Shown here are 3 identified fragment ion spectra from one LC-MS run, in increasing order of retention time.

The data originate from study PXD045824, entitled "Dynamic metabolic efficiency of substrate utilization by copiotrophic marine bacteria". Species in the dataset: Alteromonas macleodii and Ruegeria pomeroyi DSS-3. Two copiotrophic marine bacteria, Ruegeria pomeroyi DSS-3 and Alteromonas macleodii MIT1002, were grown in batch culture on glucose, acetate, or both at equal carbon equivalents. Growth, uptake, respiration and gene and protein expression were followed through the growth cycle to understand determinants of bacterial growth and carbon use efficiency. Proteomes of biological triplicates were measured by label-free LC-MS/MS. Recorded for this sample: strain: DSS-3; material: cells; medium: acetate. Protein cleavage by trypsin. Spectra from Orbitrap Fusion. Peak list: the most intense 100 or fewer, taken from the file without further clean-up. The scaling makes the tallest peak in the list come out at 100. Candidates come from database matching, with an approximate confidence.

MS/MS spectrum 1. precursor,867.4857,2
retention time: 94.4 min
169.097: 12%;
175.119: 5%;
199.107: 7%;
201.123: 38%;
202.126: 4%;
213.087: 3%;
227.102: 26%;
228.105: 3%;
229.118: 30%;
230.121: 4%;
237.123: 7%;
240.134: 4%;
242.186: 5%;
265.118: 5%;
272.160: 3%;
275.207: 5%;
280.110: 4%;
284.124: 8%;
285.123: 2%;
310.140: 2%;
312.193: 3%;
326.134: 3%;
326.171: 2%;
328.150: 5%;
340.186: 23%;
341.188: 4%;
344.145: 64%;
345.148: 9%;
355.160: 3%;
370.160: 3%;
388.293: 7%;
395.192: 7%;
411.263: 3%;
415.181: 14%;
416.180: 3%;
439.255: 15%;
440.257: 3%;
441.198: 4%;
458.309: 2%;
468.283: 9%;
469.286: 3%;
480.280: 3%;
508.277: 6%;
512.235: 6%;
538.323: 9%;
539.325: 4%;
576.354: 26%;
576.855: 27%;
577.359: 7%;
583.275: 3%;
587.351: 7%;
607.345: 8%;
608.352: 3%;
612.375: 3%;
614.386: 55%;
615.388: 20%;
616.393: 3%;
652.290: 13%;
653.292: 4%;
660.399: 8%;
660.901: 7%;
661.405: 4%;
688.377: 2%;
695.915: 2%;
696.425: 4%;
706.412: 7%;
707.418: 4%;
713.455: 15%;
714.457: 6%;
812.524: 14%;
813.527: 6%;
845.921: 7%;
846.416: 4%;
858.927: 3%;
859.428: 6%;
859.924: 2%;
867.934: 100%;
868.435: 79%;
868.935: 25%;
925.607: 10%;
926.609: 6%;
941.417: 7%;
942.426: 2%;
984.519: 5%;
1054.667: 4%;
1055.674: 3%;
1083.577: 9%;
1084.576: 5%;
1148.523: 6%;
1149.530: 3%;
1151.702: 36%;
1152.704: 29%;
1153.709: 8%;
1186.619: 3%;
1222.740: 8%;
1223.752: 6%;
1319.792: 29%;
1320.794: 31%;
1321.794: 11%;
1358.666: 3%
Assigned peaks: y2 = 275.207, y3 = 388.293, y5 = 614.386, y6 = 713.455, y7 = 812.524, y8 = 925.607, y10 = 1151.702, y10^2+ = 576.354, y11 = 1222.740, y12 = 1319.792, y12^2+ = 660.399, y13^2+ = 695.915, b2 = 229.118, b3 = 344.145, b4 = 415.181, b5 = 512.235, b6 = 583.275, y6-NH3 = 696.425, b3-H2O = 326.134, a2 = 201.123, int(AP) = 169.097, int(PE-CO) = 199.107, int(PE) = 227.102, int(APA) = 240.134, int(LK) = 242.186, int(DAP) = 284.124, int(VPE) = 326.171, int(PEI) = 340.186, int(DAPA) = 355.160, int(PAPE) = 395.192, int(PEIV) = 439.255, int(PELK) = 468.283, int(PAPEI) = 508.277, int(PEIVV) = 538.323, int(PAPEIV) = 607.345, a2 isotope = 202.126, int(PE) isotope = 228.105, b2 isotope = 230.121, int(PEI) isotope = 341.188, b3 isotope = 345.148, int(PEIV) isotope = 440.257, int(PELK) isotope = 469.286, int(PEIVV) isotope = 539.325, y10^2+ isotope = 576.855, y10^2+ 2nd isotope = 577.359, int(PAPEIV) isotope = 608.352, y5 isotope = 615.388, y5 2nd isotope = 616.393, y12^2+ isotope = 660.901, y12^2+ 2nd isotope = 661.405, y6 isotope = 714.457, y7 isotope = 813.527, y8 isotope = 926.609, y10 isotope = 1152.704, y10 2nd isotope = 1153.709, y11 isotope = 1223.752, y12 isotope = 1320.794, y12 2nd isotope = 1321.794
Sequence: DLDAPAPEIVVPELKK
How sure: 0.99
Elemental formula: C79H132N18O25 | Calculated mass: 1732.9611 Da | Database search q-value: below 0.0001 | Taxon: Ruegeria pomeroyi

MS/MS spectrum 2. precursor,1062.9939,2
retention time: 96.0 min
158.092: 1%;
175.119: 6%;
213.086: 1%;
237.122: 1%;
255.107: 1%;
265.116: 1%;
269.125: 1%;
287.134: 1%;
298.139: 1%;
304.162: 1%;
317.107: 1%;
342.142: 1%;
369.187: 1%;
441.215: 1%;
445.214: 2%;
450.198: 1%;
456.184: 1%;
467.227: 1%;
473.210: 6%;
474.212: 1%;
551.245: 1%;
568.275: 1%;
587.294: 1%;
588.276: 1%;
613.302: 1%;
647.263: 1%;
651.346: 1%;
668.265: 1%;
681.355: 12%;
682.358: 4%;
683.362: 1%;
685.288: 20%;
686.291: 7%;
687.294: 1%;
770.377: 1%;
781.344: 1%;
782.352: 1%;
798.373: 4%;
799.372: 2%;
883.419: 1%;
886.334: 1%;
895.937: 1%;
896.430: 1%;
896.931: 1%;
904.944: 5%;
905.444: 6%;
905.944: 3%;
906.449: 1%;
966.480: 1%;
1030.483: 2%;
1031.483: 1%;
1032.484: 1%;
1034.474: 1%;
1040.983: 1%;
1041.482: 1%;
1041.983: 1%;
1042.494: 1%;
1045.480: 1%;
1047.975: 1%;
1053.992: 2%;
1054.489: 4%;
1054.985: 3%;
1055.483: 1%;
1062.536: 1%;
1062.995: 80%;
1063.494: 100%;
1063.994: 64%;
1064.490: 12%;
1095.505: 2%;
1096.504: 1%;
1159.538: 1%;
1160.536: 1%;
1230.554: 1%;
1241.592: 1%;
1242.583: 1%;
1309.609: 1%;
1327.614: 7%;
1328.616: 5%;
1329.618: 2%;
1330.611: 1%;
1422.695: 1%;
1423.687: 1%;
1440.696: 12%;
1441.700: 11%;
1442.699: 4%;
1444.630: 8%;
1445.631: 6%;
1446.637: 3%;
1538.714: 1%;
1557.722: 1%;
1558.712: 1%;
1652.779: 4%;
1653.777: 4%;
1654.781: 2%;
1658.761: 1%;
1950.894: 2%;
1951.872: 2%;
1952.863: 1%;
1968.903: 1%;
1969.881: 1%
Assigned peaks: y1 = 175.119, y2 = 304.162, y3 = 467.227, y4 = 568.275, y5 = 681.355, y7 = 883.419, y8 = 1030.483, y9 = 1159.538, y10 = 1230.554, y11 = 1327.614, y12 = 1440.696, y14 = 1652.779, y15^2+ = 904.944, y18^2+ = 1034.474, b4 = 317.107, b5 = 473.210, b7 = 685.288, b8 = 798.373, b11 = 1095.505, b14 = 1444.630, b15 = 1557.722, b16 = 1658.761, b18 = 1950.894, y1-NH3 = 158.092, y2-NH3 = 287.134, y3-NH3 = 450.198, y4-NH3 = 551.245, y11-H2O = 1309.609, y12-H2O = 1422.695, y12-NH3 = 1423.687, y13-NH3 = 1538.714, y15-H2O^2+ = 895.937, y15-NH3^2+ = 896.430, b5-NH3 = 456.184, b7-NH3 = 668.265, b8-NH3 = 781.344, a5 = 445.214, a8 = 770.377, parent-H2O^2+ = 1053.992, parent-NH3^2+ = 1054.489, parent^2+ = 1062.995, int(PD) = 213.086, int(TY-CO) = 237.122, int(TY) = 265.116, int(PAE) = 298.139, int(DRP) = 369.187, int(PAEFSD) = 647.263, b5 isotope = 474.212, y5 isotope = 682.358, y5 2nd isotope = 683.362, b7 isotope = 686.291, b7 2nd isotope = 687.294, b8-NH3 isotope = 782.352, b8 isotope = 799.372, y15-NH3^2+ isotope = 896.931, y15^2+ isotope = 905.444, y15^2+ 2nd isotope = 905.944, y15^2+ 3rd isotope = 906.449, y8 isotope = 1031.483, y8 2nd isotope = 1032.484, parent-NH3^2+ isotope = 1054.985, parent-NH3^2+ 2nd isotope = 1055.483, parent^2+ isotope = 1063.494, parent^2+ 2nd isotope = 1063.994, parent^2+ 3rd isotope = 1064.490, b11 isotope = 1096.504, y9 isotope = 1160.536, y11 isotope = 1328.616, y11 2nd isotope = 1329.618, y11 3rd isotope = 1330.611, y12 isotope = 1441.700, y12 2nd isotope = 1442.699, b14 isotope = 1445.631, b14 2nd isotope = 1446.637, y14 isotope = 1653.777, y14 2nd isotope = 1654.781
Sequence: GGSDRPDLPAEFSDITYER
How sure: 0.99
Elemental formula: C91H137N25O34 | Calculated mass: 2123.9760 Da | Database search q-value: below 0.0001 | Taxon: Ruegeria pomeroyi

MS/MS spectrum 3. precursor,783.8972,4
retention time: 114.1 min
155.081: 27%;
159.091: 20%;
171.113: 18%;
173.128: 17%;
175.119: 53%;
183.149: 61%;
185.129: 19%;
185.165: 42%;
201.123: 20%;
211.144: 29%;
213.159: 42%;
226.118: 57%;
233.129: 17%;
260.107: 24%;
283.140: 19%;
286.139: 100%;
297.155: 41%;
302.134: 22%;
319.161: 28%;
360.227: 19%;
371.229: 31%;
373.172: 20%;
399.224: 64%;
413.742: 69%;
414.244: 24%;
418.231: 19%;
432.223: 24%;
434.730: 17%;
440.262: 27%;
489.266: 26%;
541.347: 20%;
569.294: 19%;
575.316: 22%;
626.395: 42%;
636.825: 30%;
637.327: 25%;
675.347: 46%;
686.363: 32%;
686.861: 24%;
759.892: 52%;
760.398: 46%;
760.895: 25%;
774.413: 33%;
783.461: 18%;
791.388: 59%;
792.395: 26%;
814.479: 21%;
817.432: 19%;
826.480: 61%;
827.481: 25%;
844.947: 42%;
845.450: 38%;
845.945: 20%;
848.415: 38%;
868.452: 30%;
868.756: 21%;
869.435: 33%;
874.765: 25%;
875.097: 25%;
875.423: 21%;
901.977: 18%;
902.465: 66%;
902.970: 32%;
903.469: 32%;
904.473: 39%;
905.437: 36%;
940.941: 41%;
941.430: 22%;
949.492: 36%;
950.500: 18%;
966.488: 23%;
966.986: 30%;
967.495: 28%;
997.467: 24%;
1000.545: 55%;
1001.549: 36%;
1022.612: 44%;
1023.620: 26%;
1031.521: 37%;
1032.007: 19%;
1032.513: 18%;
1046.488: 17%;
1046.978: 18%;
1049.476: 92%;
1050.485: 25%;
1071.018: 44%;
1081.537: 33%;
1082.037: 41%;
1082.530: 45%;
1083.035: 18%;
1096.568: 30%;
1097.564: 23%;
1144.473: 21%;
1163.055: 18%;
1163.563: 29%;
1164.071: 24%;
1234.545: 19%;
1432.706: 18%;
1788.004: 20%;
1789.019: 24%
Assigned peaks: y1 = 175.119, y11^2+ = 636.825, y12^2+ = 686.363, y13^2+ = 759.892, y15^2+ = 844.947, y16^2+ = 901.977, y17^2+ = 966.488, y19^2+ = 1081.537, y20^2+ = 1163.055, b3 = 286.139, b4 = 399.224, a4 = 371.229, y11^2+ isotope = 637.327, y12^2+ isotope = 686.861, y13^2+ isotope = 760.398, y13^2+ 2nd isotope = 760.895, y15^2+ isotope = 845.450, y15^2+ 2nd isotope = 845.945, y17^2+ isotope = 966.986, y17^2+ 2nd isotope = 967.495, y19^2+ isotope = 1082.037, y19^2+ 2nd isotope = 1082.530, y19^2+ 3rd isotope = 1083.035, y20^2+ isotope = 1163.563, y20^2+ 2nd isotope = 1164.071
Sequence: ADVILPGAAYTEENGLFVNTEGRPQLAMR
How sure: 0.99
Elemental formula: C137H218N38O44S | Calculated mass: 3131.5710 Da | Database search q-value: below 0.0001 | Taxon: Ruegeria pomeroyi